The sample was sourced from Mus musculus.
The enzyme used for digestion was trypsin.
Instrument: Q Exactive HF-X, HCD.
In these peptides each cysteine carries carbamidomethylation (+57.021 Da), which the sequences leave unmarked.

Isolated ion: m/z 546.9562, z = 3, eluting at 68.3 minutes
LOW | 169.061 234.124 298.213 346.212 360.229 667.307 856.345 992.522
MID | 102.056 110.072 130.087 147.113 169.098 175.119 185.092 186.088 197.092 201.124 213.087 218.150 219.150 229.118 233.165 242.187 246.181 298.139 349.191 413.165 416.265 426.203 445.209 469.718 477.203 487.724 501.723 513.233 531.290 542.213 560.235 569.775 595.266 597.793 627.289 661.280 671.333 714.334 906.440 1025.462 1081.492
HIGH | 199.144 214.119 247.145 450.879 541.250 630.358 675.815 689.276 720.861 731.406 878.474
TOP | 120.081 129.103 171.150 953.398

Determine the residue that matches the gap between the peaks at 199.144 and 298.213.
Gap of 99.069 observed, consistent with residue mass 99.068 for valine (V).

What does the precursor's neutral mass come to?
Mass (neutral) 1637.847 Da, computed as (m/z − 1.00728) × 3.

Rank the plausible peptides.
VVVFIKPTCPYCR (confident)

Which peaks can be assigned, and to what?
- immonium F, 120.081
- a2+, 171.150
- y1+, 175.119
- b2+, 199.144
- VF-CO internal, 219.150
- IK internal, 242.187
- VF internal, 247.145
- y4++, 298.139
- b3+, 298.213
- VVF internal, 346.212
- VFI internal, 360.229
- y7++, 477.203
- y8++, 541.250
- y4+, 595.266
- y9++, 597.793
- y10++, 671.333
- y11++, 720.861
- y6+, 856.345
- y7+, 953.398
- y8+, 1081.492
Probable co-eluting peptide: FPAEDEFPDLSSHNNHMAK [z=4] - y1+ 147.113, y2+ 218.150, y3+ 349.191, b4+ 445.209, b5+ 560.235, b6+ 689.276, y6+ 714.334, y9+ 1025.462